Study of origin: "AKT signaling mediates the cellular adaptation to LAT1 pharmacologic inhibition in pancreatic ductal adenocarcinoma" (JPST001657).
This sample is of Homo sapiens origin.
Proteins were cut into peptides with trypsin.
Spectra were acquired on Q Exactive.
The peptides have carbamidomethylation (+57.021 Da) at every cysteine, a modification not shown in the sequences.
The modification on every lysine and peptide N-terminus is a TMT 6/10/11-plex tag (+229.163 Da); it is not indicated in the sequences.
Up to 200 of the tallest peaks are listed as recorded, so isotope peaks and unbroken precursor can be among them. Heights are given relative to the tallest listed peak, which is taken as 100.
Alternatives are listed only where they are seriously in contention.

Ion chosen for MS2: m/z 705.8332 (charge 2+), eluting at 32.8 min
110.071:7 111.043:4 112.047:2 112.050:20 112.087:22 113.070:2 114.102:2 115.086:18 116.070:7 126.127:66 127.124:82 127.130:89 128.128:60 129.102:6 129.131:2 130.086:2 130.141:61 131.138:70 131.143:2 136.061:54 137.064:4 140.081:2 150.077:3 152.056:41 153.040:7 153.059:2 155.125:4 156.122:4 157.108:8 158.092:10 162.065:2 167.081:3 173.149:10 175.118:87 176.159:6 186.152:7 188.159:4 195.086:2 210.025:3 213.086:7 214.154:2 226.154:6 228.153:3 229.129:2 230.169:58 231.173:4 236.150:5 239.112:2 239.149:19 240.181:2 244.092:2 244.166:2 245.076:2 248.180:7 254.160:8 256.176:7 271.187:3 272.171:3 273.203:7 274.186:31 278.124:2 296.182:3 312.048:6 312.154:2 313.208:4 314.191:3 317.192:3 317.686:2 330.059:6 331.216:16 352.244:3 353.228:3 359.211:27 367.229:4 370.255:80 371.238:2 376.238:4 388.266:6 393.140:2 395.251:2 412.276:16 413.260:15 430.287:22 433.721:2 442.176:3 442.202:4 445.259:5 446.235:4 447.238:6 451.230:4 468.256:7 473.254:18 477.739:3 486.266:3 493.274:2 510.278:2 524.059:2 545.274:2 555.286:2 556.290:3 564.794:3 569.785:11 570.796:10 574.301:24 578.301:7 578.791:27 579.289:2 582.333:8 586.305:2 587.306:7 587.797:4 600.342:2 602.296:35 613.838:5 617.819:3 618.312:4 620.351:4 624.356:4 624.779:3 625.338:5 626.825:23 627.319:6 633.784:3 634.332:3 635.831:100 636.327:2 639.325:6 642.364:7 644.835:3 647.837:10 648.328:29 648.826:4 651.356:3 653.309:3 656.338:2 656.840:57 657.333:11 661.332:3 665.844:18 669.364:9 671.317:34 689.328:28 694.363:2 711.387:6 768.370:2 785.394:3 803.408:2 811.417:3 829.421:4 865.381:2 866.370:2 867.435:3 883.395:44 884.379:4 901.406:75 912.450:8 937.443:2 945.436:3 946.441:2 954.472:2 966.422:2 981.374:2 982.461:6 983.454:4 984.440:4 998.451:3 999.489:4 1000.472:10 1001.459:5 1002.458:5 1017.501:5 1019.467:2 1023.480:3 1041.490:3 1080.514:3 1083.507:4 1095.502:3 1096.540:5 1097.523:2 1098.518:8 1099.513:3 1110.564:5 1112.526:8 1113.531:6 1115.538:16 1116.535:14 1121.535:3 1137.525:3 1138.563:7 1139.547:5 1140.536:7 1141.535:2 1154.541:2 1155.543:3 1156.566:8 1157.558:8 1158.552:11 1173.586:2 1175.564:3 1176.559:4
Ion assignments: 127.130 = reporter, 175.118 = y1, 127.124 = reporter, 131.138 = reporter, 126.127 = reporter, 130.141 = reporter, 128.128 = reporter, 230.169 = intact tag, 656.840 = precursor-H3PO4^2+, 883.395 = b6-H3PO4, 602.296 = b3, 671.317 = b4-H3PO4, 359.211 = b1, 574.301 = a3, 112.087 = imm R-NH3, 430.287 = y3, 473.254 = b2, 331.216 = y2, 412.276 = y3-H2O, 413.260 = y3-NH3, 569.785 = b8-H3PO4^2+, 158.092 = y1-NH3, 157.108 = y1-H2O, 642.364 = y5, 1138.563 = b8-H3PO4, 468.256 = internal PDVR, 711.387 = y6-H3PO4, 982.461 = b7-H3PO4, 445.259 = a2, 625.338 = y5-NH3, 624.356 = y5-H2O, 231.173 = intact tag iso1, 313.208 = y2-H2O, 314.191 = y2-NH3, 477.739 = y8-H3PO4^2+, 131.143 = reporter, 954.472 = y8-H3PO4, 768.370 = b5-H3PO4, 312.154 = internal PDV, 981.374 = b6, 129.131 = reporter
Shortlist:
#1 ENES[Phospho]PDVRR | secure
Calculated monoisotopic mass: 1409.6503 Da
Backbone bonds with an ion: 7 of 8
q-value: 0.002
Protein match: THO complex subunit 1 (THOC1, Q96FV9)
Protein's organism: Homo sapiens
Measured neutral mass: 1409.652 Da